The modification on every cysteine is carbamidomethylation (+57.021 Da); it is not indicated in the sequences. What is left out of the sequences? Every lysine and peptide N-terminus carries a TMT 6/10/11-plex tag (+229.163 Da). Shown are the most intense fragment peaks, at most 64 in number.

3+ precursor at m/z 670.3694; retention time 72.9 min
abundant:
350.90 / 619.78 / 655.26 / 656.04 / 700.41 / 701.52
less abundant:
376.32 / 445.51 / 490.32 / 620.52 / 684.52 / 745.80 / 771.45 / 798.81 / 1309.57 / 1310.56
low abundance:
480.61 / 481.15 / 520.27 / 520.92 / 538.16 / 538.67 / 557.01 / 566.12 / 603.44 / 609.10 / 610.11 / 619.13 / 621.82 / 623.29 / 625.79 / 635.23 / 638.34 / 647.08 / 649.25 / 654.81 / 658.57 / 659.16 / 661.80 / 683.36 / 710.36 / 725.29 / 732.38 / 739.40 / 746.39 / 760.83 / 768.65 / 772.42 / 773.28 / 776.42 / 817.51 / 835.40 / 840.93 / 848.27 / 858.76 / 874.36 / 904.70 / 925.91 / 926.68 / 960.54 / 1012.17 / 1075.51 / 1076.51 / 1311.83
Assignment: SAEQMLADYAPLNK
Assignment confidence: 99%
Molecular formula: C83[13C]8H147N19[15N]2O27S
Monoisotopic mass: 2008.0705 Da
Precursor error: +7.9 ppm
Intensity explained: 48%
Bond coverage: 9 of 13
Protein's organism: Escherichia coli
Measured neutral mass: 2008.086 Da
Peak labels: 700.41 = y4, 655.26 = b10++, 619.78 = b9++, 701.52 = y4 isotope, 350.90 = y4++, 1309.57 = b10, 490.32 = y2, 771.45 = y5, 445.51 = b6++, 376.32 = y1, 776.42 = b5, 1075.51 = b8, 817.51 = b13++, 772.42 = y5 isotope, 603.44 = y3, 960.54 = b7

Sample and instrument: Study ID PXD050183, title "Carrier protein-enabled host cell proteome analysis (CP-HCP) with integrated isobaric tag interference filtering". The sample derives from Escherichia coli. Recorded for this sample: strain: DH5-alpha; material: cell lysate digest; medium: LB broth. Enzyme: trypsin. MS instrument: Orbitrap Fusion | fragmentation: CID. Expect fragment mass errors of up to 0.5 m/z.